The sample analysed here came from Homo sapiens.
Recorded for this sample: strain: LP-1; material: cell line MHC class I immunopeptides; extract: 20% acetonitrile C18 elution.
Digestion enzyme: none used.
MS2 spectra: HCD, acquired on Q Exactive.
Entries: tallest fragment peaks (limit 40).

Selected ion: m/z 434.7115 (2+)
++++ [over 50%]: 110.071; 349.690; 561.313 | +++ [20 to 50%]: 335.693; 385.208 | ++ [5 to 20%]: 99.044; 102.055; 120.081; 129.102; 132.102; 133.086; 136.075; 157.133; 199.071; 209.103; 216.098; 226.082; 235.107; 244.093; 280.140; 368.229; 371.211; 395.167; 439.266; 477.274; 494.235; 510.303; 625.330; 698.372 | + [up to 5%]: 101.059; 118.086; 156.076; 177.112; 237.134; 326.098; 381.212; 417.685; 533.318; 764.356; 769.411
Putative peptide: NEDAAHVL
Certainty: 0.98
Other possibilities: none
Molecular formula: C36H57N11O14
Calculated monoisotopic mass: 867.4086 Da
Precursor mass error: -0.2 ppm
Bonds covered: 5 of 7
From protein: Dual serine/threonine and tyrosine protein kinase (DSTYK, Q6XUX3)
Peaks accounted for: imm(E) (102.055), imm(H) (110.071), y1 (132.102), a2 (216.098), b2-H2O (226.082), b2 (244.093), internal AAH (280.140), y3 (368.229), internal DAAH (395.167), y4 (439.266), y5 (510.303), y6 (625.330)